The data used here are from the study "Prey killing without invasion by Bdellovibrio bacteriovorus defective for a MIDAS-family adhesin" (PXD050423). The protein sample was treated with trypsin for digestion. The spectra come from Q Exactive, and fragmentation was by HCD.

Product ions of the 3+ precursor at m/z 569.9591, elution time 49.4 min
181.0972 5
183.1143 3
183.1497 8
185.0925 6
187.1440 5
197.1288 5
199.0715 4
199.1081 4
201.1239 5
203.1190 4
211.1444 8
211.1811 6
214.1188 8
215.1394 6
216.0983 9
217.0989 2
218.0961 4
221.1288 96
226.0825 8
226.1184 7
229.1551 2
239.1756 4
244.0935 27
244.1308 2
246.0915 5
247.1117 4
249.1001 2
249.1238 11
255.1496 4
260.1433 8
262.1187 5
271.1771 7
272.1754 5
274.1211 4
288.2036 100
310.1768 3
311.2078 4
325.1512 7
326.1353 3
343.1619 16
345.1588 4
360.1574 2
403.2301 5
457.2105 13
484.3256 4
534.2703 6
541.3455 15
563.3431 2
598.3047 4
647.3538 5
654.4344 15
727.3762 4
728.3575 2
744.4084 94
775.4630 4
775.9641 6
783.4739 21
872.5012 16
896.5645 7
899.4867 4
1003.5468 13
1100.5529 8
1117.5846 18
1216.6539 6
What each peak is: 183.1497 is internal PI-CO, 211.1444 is internal PI, 214.1188 is internal VN, 216.0983 is internal NE-CO, 218.0961 is internal NM-CO, 221.1288 is a2, 226.0825 is internal NE-H2O, 244.0935 is internal NE, 246.0915 is internal NM, 249.1238 is b2, 260.1433 is internal MK, 262.1187 is internal FN, 271.1771 is y2-NH3, 288.2036 is y2, 325.1512 is internal NEV-H2O, 343.1619 is internal NEV, 345.1588 is b3-H2O, 360.1574 is internal IMD, 403.2301 is y3, 457.2105 is internal PIMD, 534.2703 is y4, 647.3538 is y5, 727.3762 is y6-NH3, 744.4084 is y6, 872.5012 is y7, 1003.5468 is y8, 1100.5529 is y9-NH3, 1117.5846 is y9, 1216.6539 is y10
Shortlist:
1. TFNEVNMKPIMDLR (confidence 99%)
Error: +4.1 ppm
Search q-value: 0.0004
Observed mass: 1706.855 Da
Specificity: one end was not made by the enzyme
Stretches of unproven order: T1-F2, N3-E4, L13-R14